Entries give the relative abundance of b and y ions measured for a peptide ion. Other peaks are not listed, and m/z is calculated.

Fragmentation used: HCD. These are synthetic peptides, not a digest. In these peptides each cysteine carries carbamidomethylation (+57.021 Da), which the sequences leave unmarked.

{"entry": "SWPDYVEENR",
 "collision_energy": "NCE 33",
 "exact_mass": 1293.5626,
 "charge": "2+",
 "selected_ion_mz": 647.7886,
 "mz": [175.119,274.119,289.162,418.204,511.233,547.247,646.315,809.379,924.406,1021.458],
 "intensity": [425,286,108,78,261,261,251,523,380,999],
 "assignment": ["y1+","b2+","y2+","y3+","y8++","y4+","y5+","y6+","y7+","y8+"]}

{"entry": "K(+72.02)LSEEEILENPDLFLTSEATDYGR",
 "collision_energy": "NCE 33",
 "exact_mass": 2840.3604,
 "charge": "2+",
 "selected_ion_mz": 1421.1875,
 "mz": [175.119,232.140,314.207,395.204,401.239,510.231,611.278,682.315,788.367,811.358,898.390,999.438,1112.522,1259.590,1372.674,1487.701,1584.754,1698.797,1827.840,1940.924],
 "intensity": [465,130,305,817,296,148,79,226,210,101,313,375,341,274,550,130,999,356,192,232],
 "assignment": ["y1+","y2+","b2+","y3+","b3+","y4+","y5+","y6+","b6+","y7+","y8+","y9+","y10+","y11+","y12+","y13+","y14+","y15+","y16+","y17+"]}

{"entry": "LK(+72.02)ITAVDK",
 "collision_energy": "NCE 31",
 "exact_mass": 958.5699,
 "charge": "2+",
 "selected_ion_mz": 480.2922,
 "mz": [147.113,262.140,314.207,361.208,423.750,427.292,432.245,528.339,533.293,599.376,646.377,698.445,846.493],
 "intensity": [192,315,604,144,65,42,111,4,452,31,999,10,360],
 "assignment": ["y1+","y2+","b2+","y3+","y7++","b3+","y4+","b4+","y5+","b5+","y6+","b6+","y7+"]}

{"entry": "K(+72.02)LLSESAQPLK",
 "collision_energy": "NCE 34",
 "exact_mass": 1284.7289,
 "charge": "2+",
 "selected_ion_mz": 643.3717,
 "mz": [147.113,260.197,314.207,357.250,427.292,485.308,514.324,556.345,643.366,643.377,772.420,801.435,859.452,929.494,972.536,1085.620],
 "intensity": [148,52,423,692,289,44,17,48,189,189,137,11,635,14,999,210],
 "assignment": ["y1+","y2+","b2+","y3+","b3+","y4+","b4+","y5+","b5+","y6+","y7+","b7+","y8+","b8+","y9+","y10+"]}